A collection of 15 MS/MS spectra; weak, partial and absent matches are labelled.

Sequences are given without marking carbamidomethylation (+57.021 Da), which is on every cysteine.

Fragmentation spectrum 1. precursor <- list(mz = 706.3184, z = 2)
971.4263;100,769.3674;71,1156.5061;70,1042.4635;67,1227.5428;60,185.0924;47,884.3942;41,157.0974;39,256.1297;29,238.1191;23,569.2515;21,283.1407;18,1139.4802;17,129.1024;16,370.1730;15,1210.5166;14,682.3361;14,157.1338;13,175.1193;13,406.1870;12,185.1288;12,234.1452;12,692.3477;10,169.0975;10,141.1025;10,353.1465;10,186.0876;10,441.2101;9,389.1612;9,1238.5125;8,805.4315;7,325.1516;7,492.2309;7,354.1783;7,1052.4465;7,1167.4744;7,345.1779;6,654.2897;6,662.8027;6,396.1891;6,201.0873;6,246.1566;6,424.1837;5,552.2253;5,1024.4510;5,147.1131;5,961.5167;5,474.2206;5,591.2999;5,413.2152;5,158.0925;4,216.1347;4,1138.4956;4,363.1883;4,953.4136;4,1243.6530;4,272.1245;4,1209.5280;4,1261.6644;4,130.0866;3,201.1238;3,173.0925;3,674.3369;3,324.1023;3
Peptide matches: {"SPANASDSLYCAR": 0.99}
Molecular formula: C57H90N18O22S
Labelled peaks: 175.1193 = y(1)+ | 246.1566 = y(2)+ | 406.1870 = y(3)+ | 569.2515 = y(4)+ | 682.3361 = y(5)+ | 769.3674 = y(6)+ | 884.3942 = y(7)+ | 971.4263 = y(8)+ | 1042.4635 = y(9)+ | 1156.5061 = y(10)+ | 1227.5428 = y(11)+ | 662.8027 = y(12)++ | 185.0924 = b(2)+ | 256.1297 = b(3)+ | 370.1730 = b(4)+ | 441.2101 = b(5)+ | 158.0925 = y(1)-NH3+ | 389.1612 = y(3)-NH3+ | 552.2253 = y(4)-NH3+ | 953.4136 = y(8)-H2O+ | 1024.4510 = y(9)-H2O+ | 1138.4956 = y(10)-H2O+ | 1139.4802 = y(10)-NH3+ | 1209.5280 = y(11)-H2O+ | 1210.5166 = y(11)-NH3+ | 654.2897 = y(12)-NH3++ | 238.1191 = b(3)-H2O+ | 353.1465 = b(4)-NH3+ | 424.1837 = b(5)-NH3+ | 157.0974 = a(2)+ | 413.2152 = a(5)+ | 141.1025 = internal-PA-CO | 169.0975 = internal-PA | 186.0876 = internal-AN | 201.1238 = internal-SL | 283.1407 = internal-PAN | 324.1023 = internal-YC | 354.1783 = internal-PANA

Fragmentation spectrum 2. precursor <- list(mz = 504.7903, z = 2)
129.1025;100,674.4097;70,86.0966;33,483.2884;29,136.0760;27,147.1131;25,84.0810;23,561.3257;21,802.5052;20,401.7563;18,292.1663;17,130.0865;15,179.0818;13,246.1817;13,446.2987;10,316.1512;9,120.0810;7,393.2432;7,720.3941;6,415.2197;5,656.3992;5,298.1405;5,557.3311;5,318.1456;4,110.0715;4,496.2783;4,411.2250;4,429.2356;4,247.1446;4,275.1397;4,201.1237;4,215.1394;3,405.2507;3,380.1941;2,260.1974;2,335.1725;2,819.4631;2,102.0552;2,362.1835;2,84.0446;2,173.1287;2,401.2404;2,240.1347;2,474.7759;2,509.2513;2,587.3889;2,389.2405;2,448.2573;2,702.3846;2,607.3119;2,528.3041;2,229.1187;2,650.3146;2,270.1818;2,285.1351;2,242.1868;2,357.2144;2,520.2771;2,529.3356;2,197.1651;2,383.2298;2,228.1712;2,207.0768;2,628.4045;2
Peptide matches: {"(ac)-YKIDSIVK via the M+1 peak": 0.90}
Molecular formula: C47H78N10O14
Labelled peaks: 147.1131 = y(1)+ | 246.1817 = y(2)+ | 446.2987 = y(4)+ | 561.3257 = y(5)+ | 674.4097 = y(6)+ | 802.5052 = y(7)+ | 401.7563 = y(7)++ | 129.1025 = y(1)-H2O+ | 130.0865 = y(1)-NH3+ | 228.1712 = y(2)-H2O+ | 215.1394 = y(4)-NH3++ | 656.3992 = y(6)-H2O+ | 393.2432 = y(7)-NH3++ | 173.1287 = internal-SI-CO | 201.1237 = internal-SI | 229.1187 = internal-ID | 242.1868 = internal-KI | 298.1405 = internal-IDS-H2O | 316.1512 = internal-IDS | 357.2144 = internal-KID | 415.2197 = internal-DSIV | 429.2356 = internal-IDSI | 84.0810 = imm(K-NH3) | 86.0966 = imm(L/I) | 136.0760 = imm(Y)

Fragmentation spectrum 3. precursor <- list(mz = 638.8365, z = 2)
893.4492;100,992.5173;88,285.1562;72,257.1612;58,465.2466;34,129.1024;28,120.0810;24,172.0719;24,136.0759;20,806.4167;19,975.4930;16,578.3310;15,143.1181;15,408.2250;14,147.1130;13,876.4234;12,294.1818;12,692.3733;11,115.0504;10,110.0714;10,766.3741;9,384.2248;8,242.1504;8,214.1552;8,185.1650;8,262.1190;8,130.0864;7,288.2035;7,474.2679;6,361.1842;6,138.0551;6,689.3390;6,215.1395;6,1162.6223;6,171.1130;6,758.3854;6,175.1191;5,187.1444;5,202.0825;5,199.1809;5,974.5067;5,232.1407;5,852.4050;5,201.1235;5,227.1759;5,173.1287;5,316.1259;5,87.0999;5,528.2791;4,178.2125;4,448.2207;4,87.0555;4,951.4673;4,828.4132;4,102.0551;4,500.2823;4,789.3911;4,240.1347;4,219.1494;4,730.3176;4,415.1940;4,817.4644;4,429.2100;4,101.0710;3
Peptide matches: {"(ac)-AGIVSNNLGNFK via the M+1 peak": 0.99}
Molecular formula: C56H90N16O18
Labelled peaks: 147.1130 = y(1)+ | 294.1818 = y(2)+ | 408.2250 = y(3)+ | 465.2466 = y(4)+ | 578.3310 = y(5)+ | 692.3733 = y(6)+ | 806.4167 = y(7)+ | 893.4492 = y(8)+ | 992.5173 = y(9)+ | 1162.6223 = y(11)+ | 129.1024 = y(1)-H2O+ | 130.0864 = y(1)-NH3+ | 448.2207 = y(4)-NH3+ | 789.3911 = y(7)-NH3+ | 876.4234 = y(8)-NH3+ | 974.5067 = y(9)-H2O+ | 975.4930 = y(9)-NH3+ | 143.1181 = internal-GI-CO | 171.1130 = internal-GI | 172.0719 = internal-GN | 202.0825 = internal-SN | 262.1190 = internal-NF | 285.1562 = internal-NLG | 316.1259 = internal-SNN | 415.1940 = internal-VSNN | 429.2100 = internal-SNNL | 87.0555 = imm(N) | 120.0810 = imm(F)

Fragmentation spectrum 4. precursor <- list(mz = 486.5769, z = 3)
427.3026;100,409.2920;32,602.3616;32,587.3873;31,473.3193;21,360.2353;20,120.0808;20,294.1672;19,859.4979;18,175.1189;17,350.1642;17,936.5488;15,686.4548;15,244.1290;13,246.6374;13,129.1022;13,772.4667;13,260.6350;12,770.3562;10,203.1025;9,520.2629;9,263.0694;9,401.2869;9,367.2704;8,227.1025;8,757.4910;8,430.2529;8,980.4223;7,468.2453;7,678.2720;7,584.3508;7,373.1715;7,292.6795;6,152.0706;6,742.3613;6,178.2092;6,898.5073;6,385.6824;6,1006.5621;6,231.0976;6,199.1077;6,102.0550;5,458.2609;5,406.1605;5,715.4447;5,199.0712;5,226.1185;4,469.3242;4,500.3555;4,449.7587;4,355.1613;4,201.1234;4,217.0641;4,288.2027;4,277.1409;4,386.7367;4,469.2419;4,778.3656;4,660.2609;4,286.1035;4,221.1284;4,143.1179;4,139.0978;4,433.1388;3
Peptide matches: {"M(ox)DSTFSGIEIGKR via the M+1 peak": 0.99}
Molecular formula: C61H101N17O22S
Labelled peaks: 175.1189 = y(1)+ | 360.2353 = y(3)+ | 473.3193 = y(4)+ | 602.3616 = y(5)+ | 715.4447 = y(6)+ | 772.4667 = y(7)+ | 386.7367 = y(7)++ | 859.4979 = y(8)+ | 430.2529 = y(8)++ | 1006.5621 = y(9)+ | 263.0694 = b(2)+ | 584.3508 = y(5)-H2O+ | 292.6795 = y(5)-H2O++ | 199.0712 = b(2)-CH4SO+ | 286.1035 = b(3)-CH4SO+ | 433.1388 = b(4)-H2O+ | 678.2720 = b(7)-CH4SO+ | 102.0550 = imm(E) | 120.0808 = imm(F)

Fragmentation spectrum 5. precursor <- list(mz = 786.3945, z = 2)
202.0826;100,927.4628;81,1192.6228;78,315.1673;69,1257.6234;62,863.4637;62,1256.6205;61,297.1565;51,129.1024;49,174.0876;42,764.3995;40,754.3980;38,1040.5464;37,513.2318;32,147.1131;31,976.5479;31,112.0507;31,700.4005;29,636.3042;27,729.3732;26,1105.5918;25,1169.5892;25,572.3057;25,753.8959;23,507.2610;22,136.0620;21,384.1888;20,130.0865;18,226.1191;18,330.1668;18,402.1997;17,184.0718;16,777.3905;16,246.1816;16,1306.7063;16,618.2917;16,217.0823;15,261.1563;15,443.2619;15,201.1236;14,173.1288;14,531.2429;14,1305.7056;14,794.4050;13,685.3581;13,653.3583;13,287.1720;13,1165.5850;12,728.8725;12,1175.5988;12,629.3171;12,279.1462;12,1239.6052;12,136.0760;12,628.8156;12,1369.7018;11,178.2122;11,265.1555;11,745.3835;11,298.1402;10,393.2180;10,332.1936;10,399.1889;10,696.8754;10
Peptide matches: {"NSLSEIYKENM(ox)VK via the M+1 peak": 0.99}
Molecular formula: C67H111N17O24S
Labelled peaks: 147.1131 = y(1)+ | 246.1816 = y(2)+ | 393.2180 = y(3)+ | 507.2610 = y(4)+ | 636.3042 = y(5)+ | 764.3995 = y(6)+ | 927.4628 = y(7)+ | 1040.5464 = y(8)+ | 1169.5892 = y(9)+ | 1256.6205 = y(10)+ | 628.8156 = y(10)++ | 1369.7018 = y(11)+ | 685.3581 = y(11)++ | 728.8725 = y(12)++ | 202.0826 = b(2)+ | 315.1673 = b(3)+ | 402.1997 = b(4)+ | 531.2429 = b(5)+ | 129.1024 = y(1)-H2O+ | 130.0865 = y(1)-NH3+ | 443.2619 = y(4)-CH4SO+ | 572.3057 = y(5)-CH4SO+ | 618.2917 = y(5)-H2O+ | 700.4005 = y(6)-CH4SO+ | 863.4637 = y(7)-CH4SO+ | 976.5479 = y(8)-CH4SO+ | 1105.5918 = y(9)-CH4SO+ | 1192.6228 = y(10)-CH4SO+ | 1239.6052 = y(10)-NH3+ | 1305.7056 = y(11)-CH4SO+ | 653.3583 = y(11)-CH4SO++ | 696.8754 = y(12)-CH4SO++ | 184.0718 = b(2)-H2O+ | 297.1565 = b(3)-H2O+ | 298.1402 = b(3)-NH3+ | 384.1888 = b(4)-H2O+ | 513.2318 = b(5)-H2O+ | 174.0876 = a(2)+ | 287.1720 = a(3)+ | 753.8959 = parent-CH4SO++ | 173.1288 = internal-SL-CO | 201.1236 = internal-SL | 217.0823 = internal-SE | 330.1668 = internal-LSE | 136.0760 = imm(Y) | 629.3171 = y(10)++ isotope | 729.3732 = y(12)++ isotope | 754.3980 = parent-CH4SO++ isotope | 1257.6234 = y(10)+ isotope | 1306.7063 = y(11)-CH4SO+ isotope

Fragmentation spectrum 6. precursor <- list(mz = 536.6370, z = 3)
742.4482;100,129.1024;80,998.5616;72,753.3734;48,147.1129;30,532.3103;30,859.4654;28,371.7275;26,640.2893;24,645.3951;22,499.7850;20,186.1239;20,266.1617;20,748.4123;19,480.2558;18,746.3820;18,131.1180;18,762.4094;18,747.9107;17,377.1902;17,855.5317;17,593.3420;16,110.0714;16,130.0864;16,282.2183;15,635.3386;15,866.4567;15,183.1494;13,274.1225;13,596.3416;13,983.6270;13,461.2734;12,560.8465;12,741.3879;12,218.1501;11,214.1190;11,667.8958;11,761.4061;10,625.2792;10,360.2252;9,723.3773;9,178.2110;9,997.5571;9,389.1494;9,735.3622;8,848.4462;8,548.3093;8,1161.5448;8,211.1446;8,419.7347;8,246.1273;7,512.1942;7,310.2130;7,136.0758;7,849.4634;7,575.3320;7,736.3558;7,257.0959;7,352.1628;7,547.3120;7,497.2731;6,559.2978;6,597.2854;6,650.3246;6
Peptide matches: {"LCDVHKIPLATNVK": 0.99}
Molecular formula: C71H122N20O20S
Labelled peaks: 147.1129 = y(1)+ | 360.2252 = y(3)+ | 461.2734 = y(4)+ | 532.3103 = y(5)+ | 645.3951 = y(6)+ | 742.4482 = y(7)+ | 371.7275 = y(7)++ | 855.5317 = y(8)+ | 983.6270 = y(9)+ | 560.8465 = y(10)++ | 667.8958 = y(12)++ | 747.9107 = y(13)++ | 274.1225 = b(2)+ | 389.1494 = b(3)+ | 625.2792 = b(5)+ | 753.3734 = b(6)+ | 377.1902 = b(6)++ | 866.4567 = b(7)+ | 129.1024 = y(1)-H2O+ | 130.0864 = y(1)-NH3+ | 735.3622 = b(6)-H2O+ | 848.4462 = b(7)-H2O+ | 246.1273 = a(2)+ | 597.2854 = a(5)+ | 183.1494 = internal-IP-CO | 186.1239 = internal-NV-CO | 211.1446 = internal-IP | 214.1190 = internal-NV | 266.1617 = internal-HK | 352.1628 = internal-DVH | 480.2558 = internal-DVHK | 497.2731 = internal-PLATN | 512.1942 = internal-CDVH | 596.3416 = internal-PLATNV | 110.0714 = imm(H) | 736.3558 = b(6)-H2O+ isotope | 748.4123 = y(13)++ isotope | 849.4634 = b(7)-H2O+ isotope

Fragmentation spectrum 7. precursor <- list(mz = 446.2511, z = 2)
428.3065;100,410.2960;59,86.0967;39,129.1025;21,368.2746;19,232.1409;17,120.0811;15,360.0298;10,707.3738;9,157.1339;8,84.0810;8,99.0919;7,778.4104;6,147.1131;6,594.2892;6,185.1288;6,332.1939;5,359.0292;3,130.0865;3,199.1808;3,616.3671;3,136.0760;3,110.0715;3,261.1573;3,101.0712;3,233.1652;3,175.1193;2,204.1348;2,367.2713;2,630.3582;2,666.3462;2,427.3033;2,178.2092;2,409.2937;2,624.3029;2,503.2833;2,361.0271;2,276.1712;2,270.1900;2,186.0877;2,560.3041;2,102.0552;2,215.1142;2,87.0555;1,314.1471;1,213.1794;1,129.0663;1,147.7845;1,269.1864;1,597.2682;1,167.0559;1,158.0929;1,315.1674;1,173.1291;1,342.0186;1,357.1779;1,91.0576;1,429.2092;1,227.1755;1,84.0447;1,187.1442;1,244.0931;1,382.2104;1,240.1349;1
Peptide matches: {"LAFN(deam)GIQK": 0.90, "LAFNGIQ(deam)K": 0.05}
The site of the modification is ambiguous.
Molecular formula: C41H66N10O12
Labelled peaks, taking the likeliest candidate: 147.1131 = y(1)+ | 560.3041 = y(5)+ | 707.3738 = y(6)+ | 778.4104 = y(7)+ | 185.1288 = b(2)+ | 332.1939 = b(3)+ | 129.1025 = y(1)-H2O+ | 130.0865 = y(1)-NH3+ | 429.2092 = b(4)-H2O+ | 157.1339 = a(2)+ | 84.0447 = imm(Q-NH3) | 84.0810 = imm(K-NH3) | 86.0967 = imm(L/I) | 101.0712 = imm(Q) | 120.0811 = imm(F)

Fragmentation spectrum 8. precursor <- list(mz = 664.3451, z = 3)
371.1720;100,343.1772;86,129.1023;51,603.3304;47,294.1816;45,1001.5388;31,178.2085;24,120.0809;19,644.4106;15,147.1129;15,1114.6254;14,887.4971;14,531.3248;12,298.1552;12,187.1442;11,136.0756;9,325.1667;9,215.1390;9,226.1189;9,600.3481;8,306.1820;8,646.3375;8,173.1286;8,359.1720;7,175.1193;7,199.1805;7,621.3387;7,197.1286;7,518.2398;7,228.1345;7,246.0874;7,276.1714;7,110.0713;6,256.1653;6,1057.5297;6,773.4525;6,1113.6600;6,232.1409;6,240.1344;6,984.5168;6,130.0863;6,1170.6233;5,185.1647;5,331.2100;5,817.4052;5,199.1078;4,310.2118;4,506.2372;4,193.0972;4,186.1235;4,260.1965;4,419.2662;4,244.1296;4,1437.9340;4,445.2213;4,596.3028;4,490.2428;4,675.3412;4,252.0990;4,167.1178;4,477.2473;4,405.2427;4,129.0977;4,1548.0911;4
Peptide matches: no confident match

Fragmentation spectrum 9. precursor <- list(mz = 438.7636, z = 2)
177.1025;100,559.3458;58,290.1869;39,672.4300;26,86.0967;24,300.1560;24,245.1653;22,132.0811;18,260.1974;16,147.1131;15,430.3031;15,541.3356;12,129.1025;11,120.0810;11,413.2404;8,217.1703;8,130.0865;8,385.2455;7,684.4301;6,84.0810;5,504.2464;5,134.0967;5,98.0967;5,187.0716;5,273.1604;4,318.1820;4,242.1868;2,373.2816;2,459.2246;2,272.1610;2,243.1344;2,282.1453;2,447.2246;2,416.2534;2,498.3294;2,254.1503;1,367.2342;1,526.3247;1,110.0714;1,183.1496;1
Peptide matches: {"(ac)-FKEGIIK": 0.99}
Molecular formula: C42H69N9O11
Labelled peaks: 147.1131 = y(1)+ | 260.1974 = y(2)+ | 373.2816 = y(3)+ | 430.3031 = y(4)+ | 559.3458 = y(5)+ | 318.1820 = b(2)+ | 447.2246 = b(3)+ | 504.2464 = b(4)+ | 129.1025 = y(1)-H2O+ | 130.0865 = y(1)-NH3+ | 242.1868 = y(2)-H2O+ | 541.3356 = y(5)-H2O+ | 290.1869 = a(2)+ | 187.0716 = internal-EG | 282.1453 = internal-EGI-H2O | 300.1560 = internal-EGI | 413.2404 = internal-EGII | 84.0810 = imm(K-NH3) | 86.0967 = imm(L/I) | 120.0810 = imm(F)

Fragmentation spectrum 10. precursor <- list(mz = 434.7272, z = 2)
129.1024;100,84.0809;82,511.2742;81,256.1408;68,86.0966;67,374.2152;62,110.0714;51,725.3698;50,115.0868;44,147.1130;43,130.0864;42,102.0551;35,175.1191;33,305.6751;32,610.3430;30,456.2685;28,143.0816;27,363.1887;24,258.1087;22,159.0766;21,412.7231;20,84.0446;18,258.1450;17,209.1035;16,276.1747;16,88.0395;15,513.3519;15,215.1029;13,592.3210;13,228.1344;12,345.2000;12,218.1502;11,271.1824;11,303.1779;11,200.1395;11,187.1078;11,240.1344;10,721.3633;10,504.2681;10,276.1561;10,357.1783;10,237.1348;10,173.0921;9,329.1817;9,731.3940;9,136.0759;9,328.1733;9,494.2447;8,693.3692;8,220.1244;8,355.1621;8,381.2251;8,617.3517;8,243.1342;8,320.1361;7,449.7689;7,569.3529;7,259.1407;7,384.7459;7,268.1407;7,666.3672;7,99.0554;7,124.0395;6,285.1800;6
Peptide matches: {"(ac)-VDVHAQR via the M+2 peak": 0.90}
Molecular formula: C36H59N13O12
Labelled peaks: 175.1191 = y(1)+ | 303.1779 = y(2)+ | 374.2152 = y(3)+ | 511.2742 = y(4)+ | 256.1408 = y(4)++ | 610.3430 = y(5)+ | 305.6751 = y(5)++ | 725.3698 = y(6)+ | 363.1887 = y(6)++ | 494.2447 = y(4)-NH3+ | 84.0446 = imm(Q-NH3) | 88.0395 = imm(D) | 110.0714 = imm(H)

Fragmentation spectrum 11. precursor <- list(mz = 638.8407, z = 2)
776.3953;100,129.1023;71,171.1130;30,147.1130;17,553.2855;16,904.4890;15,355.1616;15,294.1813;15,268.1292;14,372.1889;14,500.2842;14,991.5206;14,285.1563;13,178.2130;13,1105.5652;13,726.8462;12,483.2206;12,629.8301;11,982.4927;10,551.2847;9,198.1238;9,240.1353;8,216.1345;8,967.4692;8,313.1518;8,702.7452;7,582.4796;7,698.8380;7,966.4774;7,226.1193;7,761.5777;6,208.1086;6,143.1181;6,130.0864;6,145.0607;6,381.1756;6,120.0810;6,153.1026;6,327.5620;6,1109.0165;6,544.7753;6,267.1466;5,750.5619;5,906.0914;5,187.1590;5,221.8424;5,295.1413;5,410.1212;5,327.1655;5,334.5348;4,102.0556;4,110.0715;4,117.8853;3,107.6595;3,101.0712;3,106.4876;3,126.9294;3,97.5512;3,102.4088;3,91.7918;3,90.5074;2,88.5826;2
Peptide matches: no confident match

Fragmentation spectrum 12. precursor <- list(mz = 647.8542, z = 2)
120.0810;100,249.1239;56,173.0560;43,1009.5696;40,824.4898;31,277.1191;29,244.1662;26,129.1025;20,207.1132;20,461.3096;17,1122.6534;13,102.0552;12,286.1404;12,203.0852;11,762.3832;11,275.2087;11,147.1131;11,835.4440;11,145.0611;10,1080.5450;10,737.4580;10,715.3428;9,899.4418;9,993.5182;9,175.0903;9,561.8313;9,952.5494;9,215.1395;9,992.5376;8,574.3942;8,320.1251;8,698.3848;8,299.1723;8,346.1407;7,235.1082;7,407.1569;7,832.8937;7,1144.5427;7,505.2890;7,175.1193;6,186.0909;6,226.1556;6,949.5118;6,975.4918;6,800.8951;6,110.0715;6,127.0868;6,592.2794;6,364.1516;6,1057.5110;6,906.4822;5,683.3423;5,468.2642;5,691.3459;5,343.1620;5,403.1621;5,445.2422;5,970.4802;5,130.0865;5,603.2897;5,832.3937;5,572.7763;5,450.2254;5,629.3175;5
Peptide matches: {"(ac)-ELGQSYISVKK via the M+1 peak": 0.90}
Molecular formula: C58H96N14O19
Labelled peaks: 147.1131 = y(1)+ | 275.2087 = y(2)+ | 461.3096 = y(4)+ | 574.3942 = y(5)+ | 737.4580 = y(6)+ | 824.4898 = y(7)+ | 952.5494 = y(8)+ | 1009.5696 = y(9)+ | 505.2890 = y(9)++ | 1122.6534 = y(10)+ | 561.8313 = y(10)++ | 129.1025 = y(1)-H2O+ | 130.0865 = y(1)-NH3+ | 468.2642 = y(8)-NH3++ | 992.5376 = y(9)-NH3+ | 299.1723 = internal-LGQ | 102.0552 = imm(E)

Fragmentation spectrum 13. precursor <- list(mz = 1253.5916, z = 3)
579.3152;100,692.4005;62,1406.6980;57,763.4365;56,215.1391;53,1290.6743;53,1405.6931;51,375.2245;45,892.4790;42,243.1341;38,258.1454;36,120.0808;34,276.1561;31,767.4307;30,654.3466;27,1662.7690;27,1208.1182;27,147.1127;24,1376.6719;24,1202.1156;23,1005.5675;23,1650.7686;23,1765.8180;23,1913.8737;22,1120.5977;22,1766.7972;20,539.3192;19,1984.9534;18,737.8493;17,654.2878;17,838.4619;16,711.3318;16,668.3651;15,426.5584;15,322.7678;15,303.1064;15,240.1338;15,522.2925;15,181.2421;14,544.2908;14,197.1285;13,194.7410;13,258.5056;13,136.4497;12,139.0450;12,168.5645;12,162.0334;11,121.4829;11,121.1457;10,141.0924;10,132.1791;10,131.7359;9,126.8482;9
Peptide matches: none found

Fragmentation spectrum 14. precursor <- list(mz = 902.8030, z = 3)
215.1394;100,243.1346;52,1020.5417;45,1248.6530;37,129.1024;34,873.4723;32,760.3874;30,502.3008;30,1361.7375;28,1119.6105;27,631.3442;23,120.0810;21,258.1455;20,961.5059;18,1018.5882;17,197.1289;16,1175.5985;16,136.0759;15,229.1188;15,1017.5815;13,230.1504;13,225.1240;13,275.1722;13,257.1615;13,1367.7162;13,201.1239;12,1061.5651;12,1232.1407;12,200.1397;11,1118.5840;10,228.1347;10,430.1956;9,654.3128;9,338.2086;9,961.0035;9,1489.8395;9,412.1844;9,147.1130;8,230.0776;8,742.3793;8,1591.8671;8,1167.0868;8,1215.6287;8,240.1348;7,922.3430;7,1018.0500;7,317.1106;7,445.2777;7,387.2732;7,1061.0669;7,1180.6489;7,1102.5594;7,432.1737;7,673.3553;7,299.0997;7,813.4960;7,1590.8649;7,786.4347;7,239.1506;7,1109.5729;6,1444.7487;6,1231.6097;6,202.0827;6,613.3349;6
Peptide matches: {"ELLDNSIDSGATKIEVFLEEGGIQK via the M+1 peak": 0.90}
Molecular formula: C118H193N29O43
Labelled peaks: 147.1130 = y(1)+ | 275.1722 = y(2)+ | 445.2777 = y(4)+ | 502.3008 = y(5)+ | 631.3442 = y(6)+ | 760.3874 = y(7)+ | 873.4723 = y(8)+ | 1020.5417 = y(9)+ | 1119.6105 = y(10)+ | 1248.6530 = y(11)+ | 1361.7375 = y(12)+ | 1489.8395 = y(13)+ | 961.0035 = y(18)++ | 1061.0669 = y(20)++ | 1175.5985 = y(22)++ | 1232.1407 = y(23)++ | 243.1346 = b(2)+ | 1102.5594 = b(20)++ | 129.1024 = y(1)-H2O+ | 257.1615 = y(2)-H2O+ | 258.1455 = y(2)-NH3+ | 613.3349 = y(6)-H2O+ | 742.3793 = y(7)-H2O+ | 1109.5729 = y(21)-NH3++ | 1167.0868 = y(22)-NH3++ | 225.1240 = b(2)-H2O+ | 338.2086 = b(3)-H2O+ | 654.3128 = b(6)-H2O+ | 215.1394 = a(2)+ | 201.1239 = internal-SI | 202.0827 = internal-NS | 228.1347 = internal-GGI | 229.1188 = internal-LD | 230.0776 = internal-DN | 230.1504 = internal-TK | 299.0997 = internal-DNS-H2O | 317.1106 = internal-DNS | 430.1956 = internal-LDNS | 120.0810 = imm(F) | 961.5059 = y(18)++ isotope | 1061.5651 = y(20)++ isotope

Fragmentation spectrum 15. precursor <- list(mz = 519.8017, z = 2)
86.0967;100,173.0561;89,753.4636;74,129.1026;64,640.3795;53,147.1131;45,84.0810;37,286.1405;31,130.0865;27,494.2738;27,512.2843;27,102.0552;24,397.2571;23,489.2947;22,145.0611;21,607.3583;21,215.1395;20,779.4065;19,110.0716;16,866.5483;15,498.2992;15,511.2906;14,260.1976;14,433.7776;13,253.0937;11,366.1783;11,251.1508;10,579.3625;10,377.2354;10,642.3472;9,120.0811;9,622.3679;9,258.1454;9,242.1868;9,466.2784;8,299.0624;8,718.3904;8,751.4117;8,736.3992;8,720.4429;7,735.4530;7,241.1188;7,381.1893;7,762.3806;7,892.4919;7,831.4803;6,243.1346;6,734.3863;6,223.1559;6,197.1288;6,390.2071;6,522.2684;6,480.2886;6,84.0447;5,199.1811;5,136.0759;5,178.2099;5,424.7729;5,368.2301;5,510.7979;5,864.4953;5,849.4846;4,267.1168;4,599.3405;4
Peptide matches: {"(ac)-EILKDHIK via the M+1 peak": 0.90}
Molecular formula: C47H80N12O14
Labelled peaks: 147.1131 = y(1)+ | 260.1976 = y(2)+ | 397.2571 = y(3)+ | 512.2843 = y(4)+ | 640.3795 = y(5)+ | 753.4636 = y(6)+ | 377.2354 = y(6)++ | 866.5483 = y(7)+ | 433.7776 = y(7)++ | 129.1026 = y(1)-H2O+ | 130.0865 = y(1)-NH3+ | 242.1868 = y(2)-H2O+ | 494.2738 = y(4)-H2O+ | 622.3679 = y(5)-H2O+ | 735.4530 = y(6)-H2O+ | 368.2301 = y(6)-H2O++ | 424.7729 = y(7)-H2O++ | 223.1559 = internal-HI-CO | 251.1508 = internal-HI | 253.0937 = internal-DH | 366.1783 = internal-DHI | 381.1893 = internal-KDH | 84.0447 = imm(E-H2O) | 84.0810 = imm(K-NH3) | 86.0967 = imm(L/I) | 102.0552 = imm(E) | 110.0716 = imm(H)

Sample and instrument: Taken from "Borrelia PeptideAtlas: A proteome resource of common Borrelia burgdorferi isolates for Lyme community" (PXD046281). Derived from Borreliella burgdorferi. Cultured spirochetes; membrane proteins enriched by surface biotinylation, total proteome fractionated by high pH reversed-phase chromatography; tryptic digests analysed by LC-MS/MS (Q Exactive and other instruments).